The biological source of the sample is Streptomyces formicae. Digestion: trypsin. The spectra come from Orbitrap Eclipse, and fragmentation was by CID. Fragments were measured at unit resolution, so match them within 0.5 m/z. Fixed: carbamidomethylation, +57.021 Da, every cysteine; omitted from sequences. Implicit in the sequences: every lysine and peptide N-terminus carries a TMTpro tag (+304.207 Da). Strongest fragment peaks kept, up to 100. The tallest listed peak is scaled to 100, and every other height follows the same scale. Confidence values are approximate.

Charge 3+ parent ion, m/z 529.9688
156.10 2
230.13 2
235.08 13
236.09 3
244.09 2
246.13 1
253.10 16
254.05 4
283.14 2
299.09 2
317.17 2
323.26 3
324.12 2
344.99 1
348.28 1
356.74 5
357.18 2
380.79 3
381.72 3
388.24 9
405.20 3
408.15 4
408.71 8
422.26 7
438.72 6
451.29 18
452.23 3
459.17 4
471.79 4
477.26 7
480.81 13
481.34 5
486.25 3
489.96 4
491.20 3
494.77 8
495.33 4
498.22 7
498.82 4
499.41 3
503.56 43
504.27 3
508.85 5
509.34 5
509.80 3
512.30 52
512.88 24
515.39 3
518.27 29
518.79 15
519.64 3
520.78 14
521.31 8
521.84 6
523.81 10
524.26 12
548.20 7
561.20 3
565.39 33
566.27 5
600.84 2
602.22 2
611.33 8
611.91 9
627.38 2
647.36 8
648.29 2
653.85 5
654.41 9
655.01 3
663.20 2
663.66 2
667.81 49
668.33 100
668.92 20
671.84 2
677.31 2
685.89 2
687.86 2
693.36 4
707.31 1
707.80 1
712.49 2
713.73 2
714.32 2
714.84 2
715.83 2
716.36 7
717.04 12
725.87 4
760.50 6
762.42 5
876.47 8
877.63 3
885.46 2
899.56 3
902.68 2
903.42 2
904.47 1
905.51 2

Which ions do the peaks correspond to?
y1: 451.29
y2: 565.39
y6²⁺: 520.78
b4: 647.36
b5: 762.42
b6: 876.47
b7²⁺: 512.30
b7-H2O²⁺: 503.56
parent-H2O³⁺: 524.26
y1 isotope: 452.23
y2 isotope: 566.27
b4 isotope: 648.29
b6 isotope: 877.63

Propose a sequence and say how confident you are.
#1 AATVDNFNK, 90%

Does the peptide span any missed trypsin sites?
Zero missed sites.